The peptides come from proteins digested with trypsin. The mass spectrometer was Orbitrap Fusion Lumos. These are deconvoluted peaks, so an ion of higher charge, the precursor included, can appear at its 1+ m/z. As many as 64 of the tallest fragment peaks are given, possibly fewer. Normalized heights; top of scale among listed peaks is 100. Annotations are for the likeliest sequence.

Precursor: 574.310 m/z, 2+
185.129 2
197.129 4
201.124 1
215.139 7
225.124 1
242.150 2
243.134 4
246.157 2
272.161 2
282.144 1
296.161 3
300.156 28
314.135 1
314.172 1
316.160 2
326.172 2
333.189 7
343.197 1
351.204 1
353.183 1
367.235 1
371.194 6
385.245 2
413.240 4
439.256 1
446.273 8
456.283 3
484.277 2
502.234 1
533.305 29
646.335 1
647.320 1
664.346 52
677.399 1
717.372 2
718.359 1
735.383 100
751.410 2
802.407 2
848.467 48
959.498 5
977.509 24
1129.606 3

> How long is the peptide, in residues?
A total of 11 residues.

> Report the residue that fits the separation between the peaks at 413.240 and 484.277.
For a gap of 71.037, the match is alanine (A), with residue mass 71.037.

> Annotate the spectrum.
246.157 = y2 +AR | 333.189 = y3 +S | 446.273 = y4 +L | 533.305 = y5 +S | 664.346 = y6 +M | 735.383 = y7 +A | 848.467 = y8 +I | 977.509 = y9 +E | 300.156 = b3 +GLE | 413.240 = b4 +I | 484.277 = b5 +A | 316.160 = y3-17 | 646.335 = y6-18 | 647.320 = y6-17 | 717.372 = y7-18 | 718.359 = y7-17 | 959.498 = y9-18 | 282.144 = b3-18 | 272.161 = a3 | 385.245 = a4 | 456.283 = a5 | 185.129 = int. IA | 201.124 = int. SL | 215.139 = int. LE-28 | 225.124 = int. LE-18 | 243.134 = int. LE | 296.161 = int. EIA-18 | 314.172 = int. EIA

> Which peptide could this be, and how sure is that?
GLEIAMSLSAR (very high, 99%)

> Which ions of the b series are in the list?
b3, b4 and b5.

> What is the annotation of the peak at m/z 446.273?
Identity of m/z 446.273: y4 - the last 4 residues (LSAR), charge 1+.

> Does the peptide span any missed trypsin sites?
Zero missed sites.